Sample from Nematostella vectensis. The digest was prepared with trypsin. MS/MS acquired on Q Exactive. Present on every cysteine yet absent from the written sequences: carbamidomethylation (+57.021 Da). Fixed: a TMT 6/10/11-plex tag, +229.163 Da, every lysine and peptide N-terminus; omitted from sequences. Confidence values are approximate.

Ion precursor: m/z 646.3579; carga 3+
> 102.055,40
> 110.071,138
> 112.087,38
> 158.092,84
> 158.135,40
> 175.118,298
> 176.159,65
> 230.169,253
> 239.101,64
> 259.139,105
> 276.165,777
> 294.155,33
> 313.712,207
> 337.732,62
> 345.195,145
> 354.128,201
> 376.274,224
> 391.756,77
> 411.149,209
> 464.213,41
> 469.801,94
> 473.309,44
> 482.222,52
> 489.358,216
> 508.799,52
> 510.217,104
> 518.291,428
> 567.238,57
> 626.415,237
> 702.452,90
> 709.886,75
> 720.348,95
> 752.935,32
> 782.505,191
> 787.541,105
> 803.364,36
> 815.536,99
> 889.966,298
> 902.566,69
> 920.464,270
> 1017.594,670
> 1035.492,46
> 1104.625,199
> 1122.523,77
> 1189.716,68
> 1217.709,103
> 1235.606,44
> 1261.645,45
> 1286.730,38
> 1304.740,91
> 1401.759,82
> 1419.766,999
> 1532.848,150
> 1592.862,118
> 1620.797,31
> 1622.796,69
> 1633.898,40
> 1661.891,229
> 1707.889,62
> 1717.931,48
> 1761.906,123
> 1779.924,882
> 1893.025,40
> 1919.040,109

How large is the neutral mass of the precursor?
It comes to 1936.052 Da, via (m/z − 1.00728) × 3.

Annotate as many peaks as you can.
102.055  immonium E
112.087  immonium R-NH3
158.092  y1-NH3
175.118  y1
230.169  cleaved tag
259.139  y2-NH3
276.165  y2
345.195  b1
518.291  y4
702.452  b2
720.348  y6
787.541  a3
815.536  b3
902.566  b4
920.464  y8
1017.594  b5
1035.492  y9
1104.625  b6
1122.523  y10
1189.716  a7
1217.709  b7
1235.606  y11
1286.730  b8-H2O
1304.740  b8
1401.759  b9-H2O
1419.766  b9
1532.848  b10
1592.862  y12
1633.898  a11
1661.891  b11

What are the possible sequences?
  DKLSDSLSDLETR (99%)

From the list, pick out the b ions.
b1, b2, b3, b4, b5, b6, b7, b8, b9, b10 and b11.

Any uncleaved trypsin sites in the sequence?
Yes: after K2 (1 in all).

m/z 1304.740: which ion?
m/z 1304.740, ion b8, the first 8 residues (DKLSDSLS), charge 1+.

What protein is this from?
Uncharacterized protein (NEMVEDRAFT_v1g223229, A7T734), residues 34 to 46.